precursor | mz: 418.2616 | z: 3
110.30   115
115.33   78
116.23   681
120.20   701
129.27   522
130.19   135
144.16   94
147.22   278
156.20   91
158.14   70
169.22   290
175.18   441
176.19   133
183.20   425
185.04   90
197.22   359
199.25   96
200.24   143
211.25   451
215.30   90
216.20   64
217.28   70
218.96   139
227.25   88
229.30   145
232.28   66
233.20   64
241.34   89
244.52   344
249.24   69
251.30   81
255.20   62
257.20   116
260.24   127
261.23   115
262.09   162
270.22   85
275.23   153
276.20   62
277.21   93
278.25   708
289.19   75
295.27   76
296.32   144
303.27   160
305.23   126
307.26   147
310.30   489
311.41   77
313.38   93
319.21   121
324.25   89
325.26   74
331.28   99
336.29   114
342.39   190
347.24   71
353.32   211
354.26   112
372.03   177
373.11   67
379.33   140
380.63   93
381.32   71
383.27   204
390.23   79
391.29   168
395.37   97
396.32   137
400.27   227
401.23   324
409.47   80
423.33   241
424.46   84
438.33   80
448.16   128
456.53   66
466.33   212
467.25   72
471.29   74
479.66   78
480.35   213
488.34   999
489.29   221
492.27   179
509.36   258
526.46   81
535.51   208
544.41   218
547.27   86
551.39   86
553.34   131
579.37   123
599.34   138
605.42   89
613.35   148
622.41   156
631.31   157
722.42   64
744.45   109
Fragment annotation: 129.27 = y1-H2O, 147.22 = y1, 183.20 = b2-NH3, 200.24 = b2, 255.20 = b5++, 278.25 = y2, 383.27 = b7++, 391.29 = y3, 396.32 = b4, 471.29 = y4-NH3, 488.34 = y4, 489.29 = y4 isotope, 509.36 = b5, 622.41 = b6, 631.31 = y5, 744.45 = y6
Leading candidate: AKPVLLE[Methyl]PIMK - 90%
PTMs: methylation on E7
Chemical formula: C59H105N13O14S
Calculated monoisotopic mass: 1251.7625 Da
Mass error: +0.4 ppm
Cleavages seen: 8 of 10

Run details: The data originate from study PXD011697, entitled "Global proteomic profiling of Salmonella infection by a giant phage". Derived from Salmonella phage SPN3US. Sample conditions: material: cells; medium: M9CA medium with glucose. The digesting enzyme was trypsin. Measurements were performed with Orbitrap Fusion Lumos as the instrument. Fragments were measured at unit resolution, so match them within 0.5 m/z.